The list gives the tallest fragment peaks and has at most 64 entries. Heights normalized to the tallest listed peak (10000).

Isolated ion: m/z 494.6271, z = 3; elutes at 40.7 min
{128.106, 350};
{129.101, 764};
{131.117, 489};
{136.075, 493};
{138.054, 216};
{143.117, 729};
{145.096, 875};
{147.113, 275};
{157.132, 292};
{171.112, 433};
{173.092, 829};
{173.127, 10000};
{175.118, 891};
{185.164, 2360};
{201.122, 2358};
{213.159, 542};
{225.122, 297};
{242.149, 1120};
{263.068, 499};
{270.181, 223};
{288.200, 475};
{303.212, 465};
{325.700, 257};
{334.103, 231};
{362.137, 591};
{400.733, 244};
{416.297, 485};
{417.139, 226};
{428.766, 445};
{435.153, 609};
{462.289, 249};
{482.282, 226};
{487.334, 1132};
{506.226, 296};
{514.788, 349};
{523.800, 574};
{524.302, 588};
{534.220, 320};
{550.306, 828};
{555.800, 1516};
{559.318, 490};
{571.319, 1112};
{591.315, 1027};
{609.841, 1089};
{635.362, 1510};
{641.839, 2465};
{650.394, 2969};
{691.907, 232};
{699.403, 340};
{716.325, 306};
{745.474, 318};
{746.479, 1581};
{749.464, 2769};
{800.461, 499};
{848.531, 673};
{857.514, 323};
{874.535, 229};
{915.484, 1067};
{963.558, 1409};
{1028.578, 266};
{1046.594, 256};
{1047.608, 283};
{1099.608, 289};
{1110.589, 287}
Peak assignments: y1 = 175.12; y2 = 288.20; y5 = 571.32; y6 = 699.40; y7 = 800.46; y7(2+) = 400.73; y8 = 915.48; y9 = 1028.58; y9(2+) = 514.79; y10 = 1099.61; y10(2+) = 550.31; y12(2+) = 635.36; y13(2+) = 691.91; b2 = 213.16; b3 = 270.18; b11-18 = 1047.61; a2 = 185.16; int. GIA = 242.15
Match: VIGIALDTKGPEIR (near certain, 99%)
Modifications: none
Intensity explained: 23%
Cleavages seen: 11 of 13
Protein match: Pyruvate kinase (pyk-1, B7WNA0)
Position in protein: 489-502
Organism: Caenorhabditis elegans
Measured neutral mass: 1480.859 Da

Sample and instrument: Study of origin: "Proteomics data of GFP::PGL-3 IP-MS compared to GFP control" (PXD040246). Sample origin: Caenorhabditis elegans. Experimental condition: material: embryos; treatment: heat stress (26 °C); extract: GFP-Trap immunoprecipitation. Digestion was done with trypsin. Note that the data were acquired on Orbitrap Exploris 480 with HCD fragmentation.